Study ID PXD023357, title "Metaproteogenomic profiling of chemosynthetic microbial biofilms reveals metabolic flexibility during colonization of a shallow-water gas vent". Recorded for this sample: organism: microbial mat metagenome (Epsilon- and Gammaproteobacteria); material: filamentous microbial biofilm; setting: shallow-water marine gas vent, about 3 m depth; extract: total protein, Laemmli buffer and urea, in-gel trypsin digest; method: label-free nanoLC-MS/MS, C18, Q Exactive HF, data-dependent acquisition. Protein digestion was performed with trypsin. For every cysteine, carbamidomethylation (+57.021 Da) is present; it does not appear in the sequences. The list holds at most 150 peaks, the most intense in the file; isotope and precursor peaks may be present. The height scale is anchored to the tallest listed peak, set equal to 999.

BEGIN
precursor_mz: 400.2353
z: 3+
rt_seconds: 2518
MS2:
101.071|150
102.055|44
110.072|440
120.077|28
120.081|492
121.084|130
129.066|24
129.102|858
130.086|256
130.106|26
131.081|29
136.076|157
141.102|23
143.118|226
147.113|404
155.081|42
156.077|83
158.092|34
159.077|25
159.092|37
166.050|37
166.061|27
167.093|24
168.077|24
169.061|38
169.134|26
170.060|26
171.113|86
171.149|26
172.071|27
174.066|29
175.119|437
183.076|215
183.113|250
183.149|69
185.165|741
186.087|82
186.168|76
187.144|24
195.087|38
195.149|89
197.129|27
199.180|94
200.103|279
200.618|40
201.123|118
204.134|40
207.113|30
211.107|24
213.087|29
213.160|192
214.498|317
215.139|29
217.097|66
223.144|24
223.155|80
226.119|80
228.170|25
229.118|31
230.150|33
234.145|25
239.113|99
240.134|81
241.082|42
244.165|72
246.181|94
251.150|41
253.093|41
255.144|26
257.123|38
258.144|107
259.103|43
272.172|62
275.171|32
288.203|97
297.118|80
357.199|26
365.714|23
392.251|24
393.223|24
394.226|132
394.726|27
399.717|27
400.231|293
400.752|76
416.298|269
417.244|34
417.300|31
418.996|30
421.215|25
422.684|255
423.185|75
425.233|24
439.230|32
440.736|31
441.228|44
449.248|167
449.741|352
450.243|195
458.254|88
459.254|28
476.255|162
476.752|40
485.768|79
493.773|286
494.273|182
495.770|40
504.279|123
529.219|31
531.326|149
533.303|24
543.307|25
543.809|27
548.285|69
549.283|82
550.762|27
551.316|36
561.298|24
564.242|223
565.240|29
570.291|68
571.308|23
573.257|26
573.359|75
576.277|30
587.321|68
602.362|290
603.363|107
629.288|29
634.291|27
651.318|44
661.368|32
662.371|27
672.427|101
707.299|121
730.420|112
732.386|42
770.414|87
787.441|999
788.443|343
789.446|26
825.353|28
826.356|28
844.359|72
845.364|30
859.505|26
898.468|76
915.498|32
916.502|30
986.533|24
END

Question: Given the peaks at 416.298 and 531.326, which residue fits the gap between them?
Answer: The match is aspartate (D): gap 115.028, residue mass 115.027.

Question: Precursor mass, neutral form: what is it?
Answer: First m/z − 1.00728, then × 3: 1197.684 Da.

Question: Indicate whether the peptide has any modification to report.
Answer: No, there is none to report.

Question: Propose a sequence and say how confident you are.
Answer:
1. IVAQGQADKIR | 0.99

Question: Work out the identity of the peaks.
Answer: 101.071 immonium Q; 158.092 y1-NH3; 175.119 y1; 185.165 a2; 186.168 a2 iso1; 195.149 b2-H2O; 213.160 b2; 257.123 int AQG; 288.203 y2; 357.199 y6-NH3++; 365.714 y6++; 394.226 y7++; 394.726 y7++ iso1; 416.298 y3; 417.300 y3 iso1; 449.248 y8-H2O++; 449.741 y8-NH3++; 450.243 y8-NH3++ iso1; 458.254 y8++; 493.773 y9++; 494.273 y9++ iso1; 504.279 b10-NH3++; 531.326 y4; 543.307 y10++; 543.809 y10++ iso1; 602.362 y5; 603.363 y5 iso1; 730.420 y6; 770.414 y7-NH3; 787.441 y7; 788.443 y7 iso1; 789.446 y7 iso2; 898.468 y8-NH3; 915.498 y8; 916.502 y8 iso1; 986.533 y9

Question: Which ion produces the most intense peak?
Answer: m/z: 787.441 | Ion: y7 | Description: the last 7 residues (GQADKIR), charge 1+

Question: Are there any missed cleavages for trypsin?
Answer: The missed-cleavage count is 1, with no cut after K9.